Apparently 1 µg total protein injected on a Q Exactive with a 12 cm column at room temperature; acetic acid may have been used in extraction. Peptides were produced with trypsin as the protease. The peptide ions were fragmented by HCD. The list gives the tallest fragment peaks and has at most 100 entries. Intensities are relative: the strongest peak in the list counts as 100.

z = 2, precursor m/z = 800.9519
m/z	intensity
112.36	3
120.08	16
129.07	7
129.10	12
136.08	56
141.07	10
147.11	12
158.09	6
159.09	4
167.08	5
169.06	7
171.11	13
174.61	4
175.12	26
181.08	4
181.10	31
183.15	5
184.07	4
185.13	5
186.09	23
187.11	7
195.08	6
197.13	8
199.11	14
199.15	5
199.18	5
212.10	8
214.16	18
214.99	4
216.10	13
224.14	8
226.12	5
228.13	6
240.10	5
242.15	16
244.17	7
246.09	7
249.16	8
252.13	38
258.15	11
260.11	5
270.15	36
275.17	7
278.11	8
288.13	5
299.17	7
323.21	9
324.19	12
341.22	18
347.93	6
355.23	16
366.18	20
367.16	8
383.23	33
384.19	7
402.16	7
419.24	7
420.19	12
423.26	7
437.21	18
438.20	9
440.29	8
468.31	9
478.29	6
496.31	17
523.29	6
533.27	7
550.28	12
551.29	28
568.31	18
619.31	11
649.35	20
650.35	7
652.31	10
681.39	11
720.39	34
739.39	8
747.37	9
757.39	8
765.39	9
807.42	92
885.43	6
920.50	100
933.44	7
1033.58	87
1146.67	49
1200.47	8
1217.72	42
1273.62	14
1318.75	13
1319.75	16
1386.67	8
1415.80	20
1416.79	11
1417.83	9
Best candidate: ANPTALLLSAVMMLR [firm]
PTMs: none | Calculated mass: 1599.8841 Da | Intensity explained: 58% | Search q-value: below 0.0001 | Observed mass: 1599.889 Da | Order taken from the database: A1-N2, M13-L14
Fragment ions: a2 = 158.09, b2-NH3 = 169.06, int AV = 171.11, y1 = 175.12, int PT-H2O = 181.10, int AL = 185.13, b2 = 186.09, int PT = 199.11, int NP = 212.10, int PTA-H2O = 252.13, int SAV = 258.15, int PTA = 270.15, b4-H2O = 366.18, b4-NH3 = 367.16, int PTAL = 383.23, b4 = 384.19, y3 = 419.24, b5-H2O = 437.21, int PTALL = 496.31, y4 = 550.28, b6-NH3 = 551.29, b6 = 568.31, y5 = 649.35, b7 = 681.39, y6 = 720.39, y7 = 807.42, y8 = 920.50, y9 = 1033.58, y10 = 1146.67, y12 = 1318.75, y12 iso1 = 1319.75, y13 = 1415.80